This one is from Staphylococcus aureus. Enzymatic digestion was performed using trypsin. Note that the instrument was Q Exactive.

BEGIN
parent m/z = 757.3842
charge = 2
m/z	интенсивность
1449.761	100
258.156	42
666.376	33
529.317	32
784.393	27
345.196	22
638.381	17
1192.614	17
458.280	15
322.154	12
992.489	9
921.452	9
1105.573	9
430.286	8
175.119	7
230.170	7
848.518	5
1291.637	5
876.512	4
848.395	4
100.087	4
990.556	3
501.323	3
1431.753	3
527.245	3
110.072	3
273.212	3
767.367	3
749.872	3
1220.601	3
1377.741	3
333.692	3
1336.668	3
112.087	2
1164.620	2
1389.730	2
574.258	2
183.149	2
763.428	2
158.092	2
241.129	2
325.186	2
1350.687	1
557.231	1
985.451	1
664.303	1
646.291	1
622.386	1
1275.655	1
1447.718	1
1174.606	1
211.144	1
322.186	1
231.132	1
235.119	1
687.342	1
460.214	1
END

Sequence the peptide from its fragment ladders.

The neutral mass calculated from the precursor m/z 757.3842 and charge 2+ is 1512.754 Da.

The y-ion series, read from the C-terminus, with a start of 19.018 (water plus a proton):
y1 175.119: +156.101 = R
y2 322.154: +147.035 = M(+15.99)
y? 848.395: +526.241 = a gap that this step does not resolve
y? 985.451: +137.056 = H
Delta (MH+ - last y): 528.31 = a gap, perhaps L/I + W, after taking off the terminal +229.16

b ions read from the N-terminal end; the starting point is a proton (1.007):
b1 345.196: +344.189 = D with the terminal +229.16
b2 458.280: +113.084 = L/I
b3 529.317: +71.037 = A
b4 666.376: +137.059 = H
b5 763.428: +97.052 = P
b6 876.512: +113.084 = L/I
b7 990.556: +114.044 = N
b9 1192.614: +202.058 = a gap, perhaps A + M, or D + S
From the last b ion up to MH+ less water: 303.14 = a gap, perhaps M(+15.99) + R

Sequence with mass gaps: (+229.16)-DLAHPLN{202.058}M(+15.99)R. L is written for L/I.

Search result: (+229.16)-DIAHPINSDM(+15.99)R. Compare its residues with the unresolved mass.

SD accounts for the 202.058 gap (calc. 202.059).
Whole peptide: calculated 1512.756 Da, measured 1512.754.

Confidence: secure, 99%
Ion assignments: H immonium 110.072, R-NH3 immonium 112.087, y1-NH3+ 158.092, y1+ 175.119, cleaved tag 230.170, y2-CH4SO+ 258.156, y2+ 322.154, int(IAH) 322.186, int(PIN) 325.186, b1+ 345.196, a2+ 430.286, b2+ 458.280, y4-CH4SO+ 460.214, a3+ 501.323, int(PINSD) 527.245, b3+ 529.317, y5-CH4SO+ 574.258, a4+ 638.381, b4+ 666.376, y6-CH4SO+ 687.342, b5+ 763.428, y7-CH4SO+ 784.393, y7+ 848.395, a6+ 848.518, b6+ 876.512, y8-CH4SO+ 921.452, y8+ 985.451, b7+ 990.556, y9-CH4SO+ 992.489, y10-CH4SO+ 1105.573, a9+ 1164.620, b9-H2O+ 1174.606, b9+ 1192.614, b10-CH4SO+ 1275.655